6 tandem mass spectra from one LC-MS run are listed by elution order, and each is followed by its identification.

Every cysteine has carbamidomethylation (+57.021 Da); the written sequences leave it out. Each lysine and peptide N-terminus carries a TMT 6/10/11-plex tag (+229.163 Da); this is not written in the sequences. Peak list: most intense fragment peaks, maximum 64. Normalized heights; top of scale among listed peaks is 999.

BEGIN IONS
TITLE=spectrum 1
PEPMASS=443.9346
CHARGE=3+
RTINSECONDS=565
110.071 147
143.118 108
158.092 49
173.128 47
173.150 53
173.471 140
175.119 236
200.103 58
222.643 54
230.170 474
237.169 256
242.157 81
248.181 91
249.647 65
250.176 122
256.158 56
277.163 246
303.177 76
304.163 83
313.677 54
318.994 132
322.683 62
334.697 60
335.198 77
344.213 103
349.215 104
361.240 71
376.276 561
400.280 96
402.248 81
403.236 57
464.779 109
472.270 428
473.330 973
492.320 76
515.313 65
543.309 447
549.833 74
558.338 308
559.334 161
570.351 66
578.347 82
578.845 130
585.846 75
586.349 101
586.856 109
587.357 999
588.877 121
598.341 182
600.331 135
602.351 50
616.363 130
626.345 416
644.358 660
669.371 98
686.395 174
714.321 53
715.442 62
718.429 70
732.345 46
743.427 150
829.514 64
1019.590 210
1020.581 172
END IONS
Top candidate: NQATVNPK, probability 99%
Assignments: {"cleaved tag": 230.170, "y2(2+)": 237.169, "b1": 344.213, "y1": 376.276, "b2": 472.270, "y2": 473.330, "a3": 515.313, "b3": 543.309, "y3-NH3": 570.351, "a4": 616.363, "b4-H2O": 626.345, "b4": 644.358, "b5": 743.427}

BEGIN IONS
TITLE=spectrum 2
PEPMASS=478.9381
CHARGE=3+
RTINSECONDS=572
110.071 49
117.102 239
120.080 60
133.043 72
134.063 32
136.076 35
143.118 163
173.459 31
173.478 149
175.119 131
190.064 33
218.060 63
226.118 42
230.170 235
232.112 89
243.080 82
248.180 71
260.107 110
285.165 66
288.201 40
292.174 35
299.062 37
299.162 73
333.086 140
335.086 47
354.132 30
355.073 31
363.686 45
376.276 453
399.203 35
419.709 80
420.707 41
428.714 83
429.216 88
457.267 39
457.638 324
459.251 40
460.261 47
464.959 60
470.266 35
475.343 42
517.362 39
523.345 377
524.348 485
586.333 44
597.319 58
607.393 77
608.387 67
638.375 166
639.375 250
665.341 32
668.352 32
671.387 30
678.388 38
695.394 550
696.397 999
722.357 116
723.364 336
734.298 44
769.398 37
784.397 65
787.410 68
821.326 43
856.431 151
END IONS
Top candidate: ETHEAYVK, probability 90%
Assignments: {"Imm-H": 110.071, "Imm-Y": 136.076, "cleaved tag": 230.170, "b3(2+)": 299.162, "b4(2+)": 363.686, "y1": 376.276, "b5(2+)": 399.203, "b2": 460.261, "y2": 475.343, "b3": 597.319}

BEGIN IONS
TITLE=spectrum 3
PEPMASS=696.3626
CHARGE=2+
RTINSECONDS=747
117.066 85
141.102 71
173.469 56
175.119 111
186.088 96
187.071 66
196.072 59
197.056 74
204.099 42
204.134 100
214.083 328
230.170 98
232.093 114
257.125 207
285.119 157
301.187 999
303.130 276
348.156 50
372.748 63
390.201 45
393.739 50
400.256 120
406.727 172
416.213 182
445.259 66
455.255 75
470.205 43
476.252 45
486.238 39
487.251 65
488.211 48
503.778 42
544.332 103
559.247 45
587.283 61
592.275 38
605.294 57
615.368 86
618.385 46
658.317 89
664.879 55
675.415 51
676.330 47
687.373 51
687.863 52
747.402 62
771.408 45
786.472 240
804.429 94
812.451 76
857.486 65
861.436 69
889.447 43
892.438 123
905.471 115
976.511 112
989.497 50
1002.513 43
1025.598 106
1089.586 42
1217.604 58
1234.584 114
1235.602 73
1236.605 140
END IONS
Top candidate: CLTQEQLDR, probability 90%
Assignments: {"y1": 175.119, "cleaved tag": 230.170, "b1": 390.201, "b5": 861.436, "y7": 889.447, "b6": 989.497, "y8": 1002.513, "b8": 1217.604}

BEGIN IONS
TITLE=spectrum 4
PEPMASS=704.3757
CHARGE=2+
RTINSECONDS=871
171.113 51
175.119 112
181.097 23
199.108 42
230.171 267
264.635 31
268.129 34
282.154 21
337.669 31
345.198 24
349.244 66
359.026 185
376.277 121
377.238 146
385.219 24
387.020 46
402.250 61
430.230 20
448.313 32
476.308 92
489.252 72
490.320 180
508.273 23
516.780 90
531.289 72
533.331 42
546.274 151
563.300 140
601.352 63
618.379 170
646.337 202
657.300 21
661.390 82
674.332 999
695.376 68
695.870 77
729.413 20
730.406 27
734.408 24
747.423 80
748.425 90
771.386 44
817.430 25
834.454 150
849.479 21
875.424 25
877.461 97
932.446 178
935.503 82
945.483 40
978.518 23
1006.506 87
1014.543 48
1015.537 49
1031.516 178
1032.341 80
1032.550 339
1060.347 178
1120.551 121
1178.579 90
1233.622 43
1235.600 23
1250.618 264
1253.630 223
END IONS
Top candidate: FVGQSEENIR, probability 99%
Assignments: {"y1": 175.119, "cleaved tag": 230.171, "a1": 349.244, "b1": 377.238, "y3-NH3": 385.219, "y3": 402.250, "a2": 448.313, "b2": 476.308, "y4": 531.289, "b3": 533.331, "b4": 661.390, "p-H2O(2+)": 695.376, "p-NH3(2+)": 695.870, "b5-H2O": 730.406, "b5": 748.425, "y7": 875.424, "b6": 877.461, "y8": 932.446, "a7": 978.518, "b7": 1006.506, "y9": 1031.516, "b8": 1120.551}

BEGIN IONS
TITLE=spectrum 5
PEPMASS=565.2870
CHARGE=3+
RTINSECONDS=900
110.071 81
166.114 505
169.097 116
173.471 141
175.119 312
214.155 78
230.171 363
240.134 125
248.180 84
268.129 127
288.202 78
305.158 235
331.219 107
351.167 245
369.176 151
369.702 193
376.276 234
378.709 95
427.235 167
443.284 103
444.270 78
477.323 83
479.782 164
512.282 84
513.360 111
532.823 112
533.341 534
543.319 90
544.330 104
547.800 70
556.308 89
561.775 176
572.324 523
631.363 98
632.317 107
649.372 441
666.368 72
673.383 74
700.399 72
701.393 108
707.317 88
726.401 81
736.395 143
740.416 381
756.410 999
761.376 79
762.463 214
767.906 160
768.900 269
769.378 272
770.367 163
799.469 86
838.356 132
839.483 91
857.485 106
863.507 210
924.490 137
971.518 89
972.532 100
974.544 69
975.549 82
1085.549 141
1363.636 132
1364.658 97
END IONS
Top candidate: VNEPAVMDYDRR, probability 90%
Assignments: {"y2(2+)": 166.114, "y1": 175.119, "cleaved tag": 230.171, "y4(2+)": 305.158, "y2": 331.219, "b2": 443.284, "a3": 544.330, "y9(2+)": 561.775, "b3": 572.324, "y5-NH3": 707.317, "b5": 740.416, "y6-NH3": 838.356, "b6": 839.483, "b8": 1085.549, "b10": 1363.636}

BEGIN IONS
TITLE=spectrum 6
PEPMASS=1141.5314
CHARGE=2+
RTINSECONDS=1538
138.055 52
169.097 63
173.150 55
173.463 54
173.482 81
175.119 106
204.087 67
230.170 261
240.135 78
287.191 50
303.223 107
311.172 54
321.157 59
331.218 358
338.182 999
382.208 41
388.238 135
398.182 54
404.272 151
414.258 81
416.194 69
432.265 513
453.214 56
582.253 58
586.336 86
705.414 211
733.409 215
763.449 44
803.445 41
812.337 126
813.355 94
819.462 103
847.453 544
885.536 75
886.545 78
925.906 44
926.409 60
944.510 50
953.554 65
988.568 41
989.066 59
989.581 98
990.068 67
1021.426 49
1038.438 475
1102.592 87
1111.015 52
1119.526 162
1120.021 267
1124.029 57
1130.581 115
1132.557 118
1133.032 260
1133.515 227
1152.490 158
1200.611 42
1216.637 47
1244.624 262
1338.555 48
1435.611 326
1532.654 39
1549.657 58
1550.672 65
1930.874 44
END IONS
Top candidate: TTPGFNPWNPETEEDYR, probability 99%
Assignments: {"y1": 175.119, "cleaved tag": 230.170, "a1": 303.223, "y2-NH3": 321.157, "b1": 331.218, "y2": 338.182, "int(NPW)": 398.182, "a2": 404.272, "b2-H2O": 414.258, "int(PGFN)": 416.194, "b2": 432.265, "y3": 453.214, "y4": 582.253, "b4": 586.336, "a5": 705.414, "b5": 733.409, "y6": 812.337, "a6": 819.462, "b6": 847.453, "y15(2+)": 925.906, "y15(2+)+i": 926.409, "b7": 944.510, "y8": 1038.438, "a8": 1102.592, "b8": 1130.581, "y9": 1152.490, "a9": 1216.637, "b9": 1244.624, "y10": 1338.555, "y11": 1435.611, "y12": 1549.657, "y12+i": 1550.672}

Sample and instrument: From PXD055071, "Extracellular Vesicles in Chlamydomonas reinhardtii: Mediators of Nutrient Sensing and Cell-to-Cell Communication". The origin of the sample is Chlamydomonas reinhardtii. Conditions of this sample: material: extracellular vesicles from culture medium. Protein cleavage by trypsin. Measured on Orbitrap Fusion (HCD).